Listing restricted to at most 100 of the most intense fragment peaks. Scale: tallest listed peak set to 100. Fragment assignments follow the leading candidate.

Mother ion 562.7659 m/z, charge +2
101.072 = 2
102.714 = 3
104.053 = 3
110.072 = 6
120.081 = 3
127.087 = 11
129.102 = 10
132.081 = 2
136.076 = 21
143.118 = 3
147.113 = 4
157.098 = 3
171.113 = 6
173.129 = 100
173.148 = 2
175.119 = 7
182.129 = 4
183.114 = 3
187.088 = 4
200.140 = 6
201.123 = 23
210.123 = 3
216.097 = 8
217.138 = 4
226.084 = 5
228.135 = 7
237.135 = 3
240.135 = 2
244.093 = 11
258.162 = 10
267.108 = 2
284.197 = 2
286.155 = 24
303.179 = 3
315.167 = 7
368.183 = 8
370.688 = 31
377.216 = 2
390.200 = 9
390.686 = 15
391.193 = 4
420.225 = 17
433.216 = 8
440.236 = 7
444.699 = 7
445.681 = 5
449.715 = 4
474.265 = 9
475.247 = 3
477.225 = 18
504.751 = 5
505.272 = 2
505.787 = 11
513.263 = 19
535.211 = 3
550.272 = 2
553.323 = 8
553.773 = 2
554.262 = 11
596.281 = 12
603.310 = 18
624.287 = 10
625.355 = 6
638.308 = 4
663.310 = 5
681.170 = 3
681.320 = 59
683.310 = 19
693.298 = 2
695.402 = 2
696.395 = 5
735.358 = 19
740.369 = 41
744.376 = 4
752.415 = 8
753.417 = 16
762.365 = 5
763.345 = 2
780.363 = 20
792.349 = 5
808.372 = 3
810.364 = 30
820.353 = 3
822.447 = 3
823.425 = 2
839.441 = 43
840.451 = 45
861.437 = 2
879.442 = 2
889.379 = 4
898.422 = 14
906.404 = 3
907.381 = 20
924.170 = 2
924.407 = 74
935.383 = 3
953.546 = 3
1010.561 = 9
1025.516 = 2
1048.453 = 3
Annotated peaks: 147.113: y1 +K; 390.200: y4 +GGE; 477.225: y5 +S; 681.320: y7 +GF; 810.364: y8 +E; 924.407: y9 +N; 201.123: b2 +SL; 315.167: b3 +N; 792.349: b8; 129.102: y1-H2O; 663.310: y7-H2O; 906.404: y9-H2O; 907.381: y9-NH3; 183.114: b2-H2O; 173.129: a2; 226.084: int GGE-H2O; 244.093: int GGE; 120.081: F immonium
Candidate: SLNEGFSGGEK 0.99
Calculated mass: 1123.5146 Da; Precursor error: +2.4 ppm; Intensity explained: 36%; Bond coverage: 7 of 10; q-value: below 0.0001; From protein: FeS assembly ATPase SufC (Celly_1514, F0R9K6); Residues the ladder does not order: S1-L2, G5-F6, G9-E10
Looks chimeric with: IGISGAAIHQR/2 at m/z 561.83, with 171.113: b2; 175.119: y1; 284.197: b3; 303.179: y2; 440.236: y3; 553.323: y4; 752.415: y7

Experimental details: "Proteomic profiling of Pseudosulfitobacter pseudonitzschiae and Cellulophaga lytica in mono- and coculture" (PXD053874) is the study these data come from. Species listed for the study: Cellulophaga lytica and Pseudosulfitobacter pseudonitzschiae. The sample: material: cells from agar colonies; medium: RMAR agar (1.2% agar). Enzymatic digestion was performed using trypsin. The mass spectrometer used was Orbitrap Exploris 480, with HCD as the fragmentation method.